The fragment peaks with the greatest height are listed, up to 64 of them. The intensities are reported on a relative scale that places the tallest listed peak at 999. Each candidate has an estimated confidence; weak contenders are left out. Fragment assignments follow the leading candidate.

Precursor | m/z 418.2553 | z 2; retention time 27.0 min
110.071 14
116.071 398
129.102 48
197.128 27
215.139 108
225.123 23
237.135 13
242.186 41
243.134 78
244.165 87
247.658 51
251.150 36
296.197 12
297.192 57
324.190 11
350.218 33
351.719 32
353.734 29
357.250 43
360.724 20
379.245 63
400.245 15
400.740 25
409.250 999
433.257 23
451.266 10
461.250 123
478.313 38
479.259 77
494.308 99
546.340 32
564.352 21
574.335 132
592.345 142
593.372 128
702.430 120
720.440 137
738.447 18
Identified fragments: 116.071 = y_1 +P; 244.165 = y_2 +K; 357.250 = y_3 +I; 494.308 = y_4 +H; 247.658 = y_4++; 593.372 = y_5 +V; 297.192 = y_5++; 353.734 = y_6++ +L; 243.134 = b_2 +EL; 479.259 = b_4 +VH; 592.345 = b_5 +I; 720.440 = b_6 +K; 360.724 = b_6++; 225.123 = b_2-H2O; 324.190 = b_3-H2O; 461.250 = b_4-H2O; 574.335 = b_5-H2O; 702.430 = b_6-H2O; 351.719 = b_6-H2O++; 215.139 = a_2; 451.266 = a_4; 564.352 = a_5; 409.250 = precursor-H2O++; 237.135 = int(VH); 242.186 = int(IK); 251.150 = int(HI); 350.218 = int(LVH); 379.245 = int(HIK); 478.313 = int(VHIK); 110.071 = Imm-H
Assignment: ELVHIKP 0.99
Mods: none | Calculated monoisotopic mass: 834.4963 Da | Mass error: -0.3 ppm | Explained intensity: 94% | Backbone bonds with an ion: 6 of 6

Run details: Which fragmentation method? HCD. The peptides are synthetic standards.